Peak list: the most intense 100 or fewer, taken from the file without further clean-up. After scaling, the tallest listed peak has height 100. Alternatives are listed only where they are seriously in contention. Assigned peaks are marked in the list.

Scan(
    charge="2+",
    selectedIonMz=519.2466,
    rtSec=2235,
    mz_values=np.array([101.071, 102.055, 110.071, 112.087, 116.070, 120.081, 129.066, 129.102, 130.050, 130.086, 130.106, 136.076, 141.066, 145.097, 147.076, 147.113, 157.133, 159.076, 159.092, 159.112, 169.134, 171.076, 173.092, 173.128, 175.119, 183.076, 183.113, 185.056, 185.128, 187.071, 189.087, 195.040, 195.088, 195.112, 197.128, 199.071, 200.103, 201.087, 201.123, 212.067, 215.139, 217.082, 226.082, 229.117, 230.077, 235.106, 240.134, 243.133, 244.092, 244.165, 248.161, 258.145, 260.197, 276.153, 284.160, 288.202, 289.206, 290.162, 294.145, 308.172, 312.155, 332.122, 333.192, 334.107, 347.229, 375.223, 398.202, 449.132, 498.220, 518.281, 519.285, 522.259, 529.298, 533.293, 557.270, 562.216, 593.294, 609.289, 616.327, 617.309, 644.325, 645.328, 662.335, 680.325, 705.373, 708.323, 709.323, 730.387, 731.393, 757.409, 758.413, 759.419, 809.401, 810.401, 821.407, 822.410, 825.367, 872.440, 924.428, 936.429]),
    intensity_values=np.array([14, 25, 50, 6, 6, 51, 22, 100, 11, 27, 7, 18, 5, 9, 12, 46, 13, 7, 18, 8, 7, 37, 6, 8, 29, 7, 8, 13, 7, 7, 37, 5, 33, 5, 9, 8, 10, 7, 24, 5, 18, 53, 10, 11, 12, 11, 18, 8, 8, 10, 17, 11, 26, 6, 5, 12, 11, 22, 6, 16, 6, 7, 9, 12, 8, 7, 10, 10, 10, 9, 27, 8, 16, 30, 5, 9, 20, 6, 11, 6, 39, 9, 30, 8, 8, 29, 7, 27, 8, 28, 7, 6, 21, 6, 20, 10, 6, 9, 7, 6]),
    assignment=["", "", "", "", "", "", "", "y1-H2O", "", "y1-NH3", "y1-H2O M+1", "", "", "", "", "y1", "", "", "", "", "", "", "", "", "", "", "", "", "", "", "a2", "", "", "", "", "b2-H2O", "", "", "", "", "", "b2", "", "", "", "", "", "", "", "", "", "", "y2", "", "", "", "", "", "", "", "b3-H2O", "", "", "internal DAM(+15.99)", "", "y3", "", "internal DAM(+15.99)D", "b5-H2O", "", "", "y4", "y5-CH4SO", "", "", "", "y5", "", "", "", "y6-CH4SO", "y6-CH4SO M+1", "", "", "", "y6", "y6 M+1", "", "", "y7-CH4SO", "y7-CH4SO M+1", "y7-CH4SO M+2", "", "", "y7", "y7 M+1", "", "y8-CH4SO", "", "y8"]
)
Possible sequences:
  TDLDAM(+15.99)DIK	99%
Modified residues: oxidation on M6
Molecular formula: C42H72N10O18S
Share of listed intensity explained: 37%
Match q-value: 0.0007
Protein: Chromosome alignment-maintaining phosphoprotein 1 (CHAMP1, Q96JM3)
Residues: 639-647
Precursor neutral mass: 1036.479 Da
Stretches of unproven order: none

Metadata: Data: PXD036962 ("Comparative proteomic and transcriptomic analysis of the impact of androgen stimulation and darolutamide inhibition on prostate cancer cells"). The biological source of the sample is Homo sapiens. Experimental condition: strain: VCaP; material: prostate cancer cell line. The peptides come from proteins digested with trypsin. The spectra come from Q Exactive Plus, and fragmentation was by HCD.